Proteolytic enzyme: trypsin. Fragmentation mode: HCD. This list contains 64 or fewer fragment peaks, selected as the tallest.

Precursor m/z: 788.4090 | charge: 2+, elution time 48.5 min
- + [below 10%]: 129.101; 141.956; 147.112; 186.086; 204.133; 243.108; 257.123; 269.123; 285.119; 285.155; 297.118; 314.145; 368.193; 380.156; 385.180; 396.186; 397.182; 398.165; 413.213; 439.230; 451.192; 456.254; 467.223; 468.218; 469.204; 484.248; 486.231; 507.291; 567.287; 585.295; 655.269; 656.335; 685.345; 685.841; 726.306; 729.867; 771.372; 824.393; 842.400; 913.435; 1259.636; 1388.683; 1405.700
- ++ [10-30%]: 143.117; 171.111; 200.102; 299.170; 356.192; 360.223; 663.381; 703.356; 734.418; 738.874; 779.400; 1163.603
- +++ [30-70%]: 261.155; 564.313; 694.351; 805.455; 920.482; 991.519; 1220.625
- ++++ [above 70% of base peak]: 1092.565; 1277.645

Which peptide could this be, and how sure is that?
VAQGGATADAAVGFVGGK 99%

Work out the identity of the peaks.
129.101 [y1-H2O] | 143.117 [a2] | 147.112 [y1] | 171.111 [b2] | 186.086 [int(QG)] | 200.102 [int(AQ)] | 204.133 [y2] | 243.108 [int(QGG)] | 257.123 [int(AQG)] | 261.155 [y3] | 299.170 [b3] | 314.145 [int(AQGG)] | 356.192 [b4] | 360.223 [y4] | 396.186 [b5-NH3] | 413.213 [b5] | 456.254 [a6] | 467.223 [b6-NH3] | 484.248 [b6] | 507.291 [y5] | 564.313 [y6] | 567.287 [b7-H2O] | 585.295 [b7] | 656.335 [b8] | 663.381 [y7] | 694.351 [y16-H2O(2+)] | 703.356 [y16(2+)] | 729.867 [y17-H2O(2+)] | 734.418 [y8] | 738.874 [y17(2+)] | 779.400 [precursor-H2O(2+)] | 805.455 [y9] | 824.393 [b10-H2O] | 842.400 [b10] | 913.435 [b11] | 920.482 [y10] | 991.519 [y11] | 1092.565 [y12] | 1163.603 [y13] | 1220.625 [y14] | 1259.636 [y15-H2O] | 1277.645 [y15] | 1388.683 [y16-NH3] | 1405.700 [y16]

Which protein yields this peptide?
RHTO0S14e00474g1_1 (RHTO0S_14e00474g, A0A061BH27, Rhodotorula toruloides), residues 339 to 356 (other genes whose proteins hold it: 3).

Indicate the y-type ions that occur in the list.
y1, y2, y3, y4, y5, y6, y7, y8, y9, y10, y11, y12, y13, y14, y15, y16 and y17.